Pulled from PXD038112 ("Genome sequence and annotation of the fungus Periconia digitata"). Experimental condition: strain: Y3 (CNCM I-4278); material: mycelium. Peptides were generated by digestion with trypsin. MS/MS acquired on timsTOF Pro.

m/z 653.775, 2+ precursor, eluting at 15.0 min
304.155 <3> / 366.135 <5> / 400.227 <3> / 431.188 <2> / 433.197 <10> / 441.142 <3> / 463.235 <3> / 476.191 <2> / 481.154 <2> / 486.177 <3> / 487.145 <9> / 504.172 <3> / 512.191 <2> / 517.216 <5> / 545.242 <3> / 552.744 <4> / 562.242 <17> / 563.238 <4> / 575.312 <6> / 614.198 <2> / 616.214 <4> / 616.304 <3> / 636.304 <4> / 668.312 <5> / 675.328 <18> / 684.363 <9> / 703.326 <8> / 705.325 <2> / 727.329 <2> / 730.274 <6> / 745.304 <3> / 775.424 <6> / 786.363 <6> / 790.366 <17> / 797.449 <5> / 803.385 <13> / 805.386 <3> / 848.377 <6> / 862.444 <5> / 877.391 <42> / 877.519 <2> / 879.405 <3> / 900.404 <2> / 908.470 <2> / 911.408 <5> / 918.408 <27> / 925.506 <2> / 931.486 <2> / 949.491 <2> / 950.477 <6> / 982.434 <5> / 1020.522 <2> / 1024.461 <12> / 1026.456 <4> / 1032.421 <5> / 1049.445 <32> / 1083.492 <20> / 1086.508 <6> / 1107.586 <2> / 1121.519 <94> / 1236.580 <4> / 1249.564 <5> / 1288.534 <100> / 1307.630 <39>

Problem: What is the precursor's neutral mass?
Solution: The m/z less the proton mass (1.00728), all multiplied by 2, is 1305.535 Da.

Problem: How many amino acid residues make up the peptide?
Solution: The peptide is 10 residues long.

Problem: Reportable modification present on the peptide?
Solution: Nope.

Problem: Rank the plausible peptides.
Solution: QEMDQLEEER
Probability correct: 99%
Other contenders: none in contention

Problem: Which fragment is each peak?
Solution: y2 304.155, y3 433.197, b4-NH3 487.145, b4 504.172, y4 562.242, y5 675.328, b6 745.304, y6-NH3 786.363, y6 803.385, y7-H2O 900.404, y7 918.408, y8-NH3 1032.421, y8 1049.445

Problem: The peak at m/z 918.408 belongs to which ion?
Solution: The peak at m/z 918.408 is y7: the last 7 residues (DQLEEER), charge 1+.